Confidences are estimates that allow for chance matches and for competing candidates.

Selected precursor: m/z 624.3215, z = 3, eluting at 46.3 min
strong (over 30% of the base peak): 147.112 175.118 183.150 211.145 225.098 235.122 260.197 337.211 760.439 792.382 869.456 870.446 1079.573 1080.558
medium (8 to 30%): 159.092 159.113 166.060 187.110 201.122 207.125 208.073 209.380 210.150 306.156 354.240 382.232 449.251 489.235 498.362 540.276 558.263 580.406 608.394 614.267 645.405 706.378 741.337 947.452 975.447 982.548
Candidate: VSHSFPHPLYDMSLLK (strong)
Formula: C87H131N21O23S; Precursor mass error: -1.1 ppm; Backbone bonds with an ion: 7 of 15; Source protein: Prostate-specific antigen (KLK3, P07288); Protein positions: 92-107; Observed mass: 1869.943 Da; Termini: one end was not made by the enzyme
Marked peaks: 147.11 y1; 159.11 a2; 187.11 b2; 260.20 y2; 306.16 b3-H2O; 489.24 internal PLYD; 558.26 b5; 706.38 y6; 792.38 b7; 869.46 y7; 1079.57 y9

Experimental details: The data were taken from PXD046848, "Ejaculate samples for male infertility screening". The analysed material came from Homo sapiens. Sample conditions: material: spermatozoa; clinical group: healthy normozoospermic fertile. Digestion protease: trypsin. Acquisition was done on Q Exactive HF.